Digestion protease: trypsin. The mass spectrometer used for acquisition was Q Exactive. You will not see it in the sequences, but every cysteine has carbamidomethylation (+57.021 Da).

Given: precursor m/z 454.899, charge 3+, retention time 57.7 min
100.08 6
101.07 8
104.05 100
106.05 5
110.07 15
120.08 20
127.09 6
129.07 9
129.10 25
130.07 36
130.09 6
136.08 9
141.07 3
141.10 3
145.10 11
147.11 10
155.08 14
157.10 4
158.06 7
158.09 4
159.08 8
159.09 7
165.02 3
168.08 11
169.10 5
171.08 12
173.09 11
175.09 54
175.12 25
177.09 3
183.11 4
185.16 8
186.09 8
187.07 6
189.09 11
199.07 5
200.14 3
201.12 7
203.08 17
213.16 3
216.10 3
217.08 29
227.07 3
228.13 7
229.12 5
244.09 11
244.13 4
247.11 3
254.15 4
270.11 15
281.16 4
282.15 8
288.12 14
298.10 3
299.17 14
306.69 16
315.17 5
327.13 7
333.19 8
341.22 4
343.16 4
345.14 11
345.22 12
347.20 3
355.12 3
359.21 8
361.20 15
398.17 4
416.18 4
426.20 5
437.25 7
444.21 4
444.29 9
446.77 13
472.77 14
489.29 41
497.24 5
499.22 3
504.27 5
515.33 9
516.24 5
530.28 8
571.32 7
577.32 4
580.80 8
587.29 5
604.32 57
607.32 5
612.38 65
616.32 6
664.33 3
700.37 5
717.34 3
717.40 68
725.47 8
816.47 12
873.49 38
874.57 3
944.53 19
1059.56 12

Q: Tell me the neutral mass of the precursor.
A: Neutral mass = 3 × (m/z − 1.00728) = 1361.675 Da.

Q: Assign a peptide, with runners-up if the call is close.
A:
* MATDAGVIDKWR	firm, 99%

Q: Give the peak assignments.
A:
mz,ion
101.07,int AG-CO
104.05,M immonium
129.07,int AG
129.10,int GV-CO
145.10,int AT-CO
155.08,int AT-H2O
157.10,int GV
158.09,y1-NH3
159.08,int DA-CO
159.09,W immonium
173.09,int AT
175.09,a2
175.12,y1
185.16,int VI-CO
187.07,int DA
189.09,int TD-CO
199.07,int TD-H2O
201.12,int ID-CO
203.08,b2
213.16,int VI
217.08,int TD
228.13,int AGV
229.12,int ID
244.09,int DAG
244.13,int DK
270.11,int ATD-H2O
288.12,int ATD
341.22,int AGVI
343.16,int DAGV
345.14,int TDAG
359.21,y5 2+
361.20,y2
437.25,y7 2+
472.77,y8 2+
489.29,y3
530.28,y9 2+
580.80,y10 2+
587.29,y4-NH3
604.32,y4
607.32,y11-H2O 2+
616.32,y11 2+
700.37,y5-NH3
717.40,y5
816.47,y6
873.49,y7
944.53,y8
1059.56,y9